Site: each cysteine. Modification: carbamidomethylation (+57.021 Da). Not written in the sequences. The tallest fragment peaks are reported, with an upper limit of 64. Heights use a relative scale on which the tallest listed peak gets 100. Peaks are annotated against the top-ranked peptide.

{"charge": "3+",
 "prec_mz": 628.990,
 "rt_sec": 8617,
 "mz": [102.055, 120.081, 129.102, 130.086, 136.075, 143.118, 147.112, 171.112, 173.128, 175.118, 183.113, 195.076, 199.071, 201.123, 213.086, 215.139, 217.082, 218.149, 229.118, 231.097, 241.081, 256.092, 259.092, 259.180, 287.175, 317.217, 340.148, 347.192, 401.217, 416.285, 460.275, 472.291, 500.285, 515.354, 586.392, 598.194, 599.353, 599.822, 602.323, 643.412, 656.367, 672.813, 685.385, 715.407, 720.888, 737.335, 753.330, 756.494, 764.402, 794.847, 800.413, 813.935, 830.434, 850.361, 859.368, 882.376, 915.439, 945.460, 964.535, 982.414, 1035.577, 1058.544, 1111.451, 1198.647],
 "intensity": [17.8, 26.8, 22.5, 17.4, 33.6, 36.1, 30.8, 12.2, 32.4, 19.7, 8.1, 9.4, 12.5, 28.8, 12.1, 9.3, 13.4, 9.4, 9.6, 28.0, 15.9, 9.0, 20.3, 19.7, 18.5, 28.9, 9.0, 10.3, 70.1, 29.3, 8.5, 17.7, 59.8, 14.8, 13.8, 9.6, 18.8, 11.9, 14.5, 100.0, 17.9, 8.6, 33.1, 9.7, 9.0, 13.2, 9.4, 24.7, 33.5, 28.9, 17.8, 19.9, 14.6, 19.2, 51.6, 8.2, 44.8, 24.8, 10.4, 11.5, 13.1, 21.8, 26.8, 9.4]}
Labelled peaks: 147.112 y1 +K; 317.217 y3 +GL; 416.285 y4 +V; 515.354 y5 +V; 586.392 y6 +A; 643.412 y7 +G; 756.494 y8 +I; 964.535 y10 +GE(+21.98); 1035.577 y11 +A; 1198.647 y12 +Y; 599.822 y12^2; 656.367 y13^2 +I; 720.888 y14^2 +E; 764.402 y15^2 +S; 813.935 y16^2 +V; 259.092 b2 +EE; 129.102 y1-H2O; 130.086 y1-NH3; 241.081 b2-H2O; 340.148 b3-H2O; 1111.451 b10-H2O; 102.055 a1; 231.097 a2; 136.075 Y immonium
First choice: EEVSEIYAGEIGAVVGLK + a sodium ion in place of a proton (+21.982 Da) (site open), probability 90%
Neutral mass: 1883.948 Da

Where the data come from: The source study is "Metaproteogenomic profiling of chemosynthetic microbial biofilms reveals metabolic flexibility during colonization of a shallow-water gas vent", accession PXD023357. Sample conditions: organism: microbial mat metagenome (Epsilon- and Gammaproteobacteria); material: filamentous microbial biofilm; setting: shallow-water marine gas vent, about 3 m depth; extract: total protein, Laemmli buffer and urea, in-gel trypsin digest; method: label-free nanoLC-MS/MS, C18, Q Exactive HF, data-dependent acquisition. The peptides come from proteins digested with trypsin.